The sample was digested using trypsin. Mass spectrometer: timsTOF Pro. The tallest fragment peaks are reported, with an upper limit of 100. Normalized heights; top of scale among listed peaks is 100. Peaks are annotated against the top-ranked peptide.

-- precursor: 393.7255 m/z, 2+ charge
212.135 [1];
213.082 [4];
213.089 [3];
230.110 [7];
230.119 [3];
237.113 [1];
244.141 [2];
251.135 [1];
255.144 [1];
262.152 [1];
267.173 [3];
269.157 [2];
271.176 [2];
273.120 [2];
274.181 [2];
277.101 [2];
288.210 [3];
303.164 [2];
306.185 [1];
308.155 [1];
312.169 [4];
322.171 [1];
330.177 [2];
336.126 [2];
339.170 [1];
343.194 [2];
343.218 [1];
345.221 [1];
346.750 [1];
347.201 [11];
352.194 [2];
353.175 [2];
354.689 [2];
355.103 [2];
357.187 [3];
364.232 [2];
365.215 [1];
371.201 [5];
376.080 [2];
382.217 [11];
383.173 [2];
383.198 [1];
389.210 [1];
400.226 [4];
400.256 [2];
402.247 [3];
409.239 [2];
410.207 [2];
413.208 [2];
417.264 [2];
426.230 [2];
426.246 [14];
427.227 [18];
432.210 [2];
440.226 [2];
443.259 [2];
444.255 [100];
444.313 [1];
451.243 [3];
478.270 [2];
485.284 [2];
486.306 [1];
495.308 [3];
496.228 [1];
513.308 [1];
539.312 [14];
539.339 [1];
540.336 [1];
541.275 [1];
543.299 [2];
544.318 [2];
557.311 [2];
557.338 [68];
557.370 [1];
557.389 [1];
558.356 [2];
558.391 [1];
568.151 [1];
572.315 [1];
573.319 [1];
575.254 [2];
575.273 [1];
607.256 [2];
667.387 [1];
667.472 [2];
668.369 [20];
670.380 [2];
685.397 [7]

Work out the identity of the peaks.
347.201 y3
444.255 y4
557.338 y5
685.397 y6
230.110 b2
343.194 b3
330.177 y3-NH3
426.246 y4-H2O
427.227 y4-NH3
667.387 y6-H2O
668.369 y6-NH3
213.089 b2-NH3

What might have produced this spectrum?
TQLPTAR
Probability: 95%

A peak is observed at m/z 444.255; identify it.
The ion at m/z 444.255 is y4, corresponding to the last 4 residues (PTAR), charge 1+.

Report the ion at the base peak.
m/z 444.255: y4, the last 4 residues (PTAR), charge 1+.

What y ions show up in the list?
y3, y4, y5 and y6.